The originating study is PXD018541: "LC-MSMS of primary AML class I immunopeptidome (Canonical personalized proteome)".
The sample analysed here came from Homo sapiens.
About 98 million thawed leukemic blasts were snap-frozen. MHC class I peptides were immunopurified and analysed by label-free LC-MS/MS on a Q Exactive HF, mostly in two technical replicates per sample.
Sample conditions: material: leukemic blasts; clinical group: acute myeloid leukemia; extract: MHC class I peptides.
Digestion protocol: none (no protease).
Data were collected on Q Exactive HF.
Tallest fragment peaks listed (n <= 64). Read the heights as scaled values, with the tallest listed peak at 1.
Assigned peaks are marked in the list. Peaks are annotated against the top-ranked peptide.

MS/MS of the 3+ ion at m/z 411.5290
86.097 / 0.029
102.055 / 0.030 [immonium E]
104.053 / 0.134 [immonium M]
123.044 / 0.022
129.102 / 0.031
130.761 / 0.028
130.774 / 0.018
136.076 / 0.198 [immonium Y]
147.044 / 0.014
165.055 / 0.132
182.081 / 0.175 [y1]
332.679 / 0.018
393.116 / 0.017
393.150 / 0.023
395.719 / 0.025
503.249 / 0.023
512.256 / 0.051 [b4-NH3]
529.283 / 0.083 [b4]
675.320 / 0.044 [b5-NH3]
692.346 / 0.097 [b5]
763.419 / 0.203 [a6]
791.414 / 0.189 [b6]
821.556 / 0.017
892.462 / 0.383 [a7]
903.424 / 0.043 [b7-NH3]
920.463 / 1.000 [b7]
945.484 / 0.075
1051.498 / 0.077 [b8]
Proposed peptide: RRSEYVEMY, probability 0.99
Modified residues: none | Molecular formula: C53H81N15O17S | Monoisotopic mass: 1231.5656 Da | Explained intensity: 85% | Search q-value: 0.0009 | Protein: Transcription factor NF-E2 45 kDa subunit (NFE2, Q16621) | Position in protein: 168-176 | Protein's organism: Homo sapiens | Precursor neutral mass: 1231.565 Da | Residues the ladder does not order: R1-E4